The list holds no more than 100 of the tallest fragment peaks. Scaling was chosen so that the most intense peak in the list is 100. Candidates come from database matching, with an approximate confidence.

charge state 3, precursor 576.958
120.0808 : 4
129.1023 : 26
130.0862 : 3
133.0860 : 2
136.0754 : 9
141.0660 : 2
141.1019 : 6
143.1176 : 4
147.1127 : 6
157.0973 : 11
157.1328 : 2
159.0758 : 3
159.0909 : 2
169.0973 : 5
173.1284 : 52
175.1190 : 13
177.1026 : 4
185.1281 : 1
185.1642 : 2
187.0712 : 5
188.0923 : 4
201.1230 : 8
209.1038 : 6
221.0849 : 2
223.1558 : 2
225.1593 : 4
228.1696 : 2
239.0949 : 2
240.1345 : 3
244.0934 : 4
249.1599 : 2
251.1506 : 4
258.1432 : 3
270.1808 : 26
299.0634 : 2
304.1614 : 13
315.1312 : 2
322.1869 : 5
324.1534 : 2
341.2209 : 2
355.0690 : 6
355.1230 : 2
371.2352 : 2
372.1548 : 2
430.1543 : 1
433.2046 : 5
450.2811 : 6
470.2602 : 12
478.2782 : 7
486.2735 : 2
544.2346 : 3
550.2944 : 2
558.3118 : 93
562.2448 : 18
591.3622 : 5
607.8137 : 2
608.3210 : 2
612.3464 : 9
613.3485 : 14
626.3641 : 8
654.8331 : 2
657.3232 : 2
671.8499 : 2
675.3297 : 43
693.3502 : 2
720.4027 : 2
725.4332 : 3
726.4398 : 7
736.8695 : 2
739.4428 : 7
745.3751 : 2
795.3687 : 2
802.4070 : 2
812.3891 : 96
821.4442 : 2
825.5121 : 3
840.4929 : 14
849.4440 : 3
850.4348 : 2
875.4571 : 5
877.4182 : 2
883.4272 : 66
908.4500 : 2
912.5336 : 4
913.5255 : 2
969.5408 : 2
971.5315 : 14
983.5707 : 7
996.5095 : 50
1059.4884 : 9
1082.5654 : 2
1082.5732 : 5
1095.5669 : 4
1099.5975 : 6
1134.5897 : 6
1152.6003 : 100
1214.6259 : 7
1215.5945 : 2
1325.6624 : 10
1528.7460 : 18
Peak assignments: 147.1127 y1+ +K | 470.2602 y4+ +PPE | 626.3641 y5+ +R | 739.4428 y6+ +L | 840.4929 y7+ +T | 971.5315 y8+ +M | 486.2735 y8++ | 1099.5975 y9+ +Q | 550.2944 y9++ | 1214.6259 y10+ +D | 607.8137 y10++ | 671.8499 y11++ +Q | 1528.7460 y13+ +GE | 201.1230 b2+ +SL | 258.1432 b3+ +G | 129.1023 y1-H2O+ | 130.0862 y1-NH3+ | 1082.5654 y9-NH3+ | 1325.6624 y11-NH3+ | 240.1345 b3-H2O+ | 173.1284 a2+ | 608.3210 y10++ M+1
Candidate sequences:
  SLGEQDQMTLRPPEK (confidence 0.99)
Matched intensity: 22%; Backbone bonds with an ion: 11 of 14; Organism: Homo sapiens; Neutral mass: 1727.852 Da; Order not fixed by the main ion series: S1-L2, P12-E14

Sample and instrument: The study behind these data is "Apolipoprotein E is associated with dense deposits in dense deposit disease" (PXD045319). In terms of species, the sample is from Homo sapiens. Experimental condition: material: laser-microdissected glomeruli (FFPE kidney biopsy). Cleavage enzyme: trypsin.